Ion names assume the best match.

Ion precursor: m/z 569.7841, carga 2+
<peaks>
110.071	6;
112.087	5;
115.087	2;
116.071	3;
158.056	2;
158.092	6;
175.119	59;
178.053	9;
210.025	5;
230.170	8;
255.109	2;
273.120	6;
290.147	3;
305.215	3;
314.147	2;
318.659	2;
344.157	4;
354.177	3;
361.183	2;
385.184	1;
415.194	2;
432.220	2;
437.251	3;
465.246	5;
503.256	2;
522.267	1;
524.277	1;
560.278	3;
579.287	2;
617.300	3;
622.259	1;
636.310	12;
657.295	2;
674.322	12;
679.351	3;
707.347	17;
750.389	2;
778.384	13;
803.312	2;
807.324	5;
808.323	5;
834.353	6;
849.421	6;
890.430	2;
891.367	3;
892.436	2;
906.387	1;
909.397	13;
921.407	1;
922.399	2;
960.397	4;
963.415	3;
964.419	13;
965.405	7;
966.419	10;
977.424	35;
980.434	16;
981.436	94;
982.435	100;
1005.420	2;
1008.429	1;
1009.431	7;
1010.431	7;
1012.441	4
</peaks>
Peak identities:
immonium R-17 112.087
y1-17 158.092
y1 175.119
y2-17 273.120
y2 290.147
intact tag 305.215
y3-17 344.157
y3 361.183
y4-17 415.194
y4 432.220
a1 437.251
b1 465.246
y5 503.256
b2 522.267
y6 560.278
b3 579.287
y7 617.300
b4 636.310
y8-17 657.295
y8 674.322
a5 679.351
b5 707.347
a6 750.389
b6 778.384
b7 849.421
Best candidate: (+304.21)-C(+57.02)GGGAAADR (firm)
PTMs: a TMTpro tag on the N-terminus and carbamidomethylation on C1
Elemental formula: C38[13C]7H76N14[15N]2O16S
Intensity explained: 31%
Cleavages seen: 8 of 8
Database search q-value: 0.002
Observed mass: 1137.554 Da

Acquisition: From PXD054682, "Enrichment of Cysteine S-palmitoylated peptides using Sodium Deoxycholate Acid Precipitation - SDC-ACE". Species listed for the study: Acyrthosiphon pisum and Mus musculus. Conditions of this sample: material: tissue membrane protein fraction (pooled TMT mix of six tissues); tmt channels: kidney, heart, brain, liver, brown adipose tissue, white adipose tissue (2 replicates each), tissue mixture; extract: SDC-ACE enriched de-palmitoylated peptides; method: TMTpro labelling, high pH RP fractionation, Orbitrap Exploris 480, HCD; fraction: high pH fraction 05. For digestion, trypsin was used. Note that fragmentation was by HCD.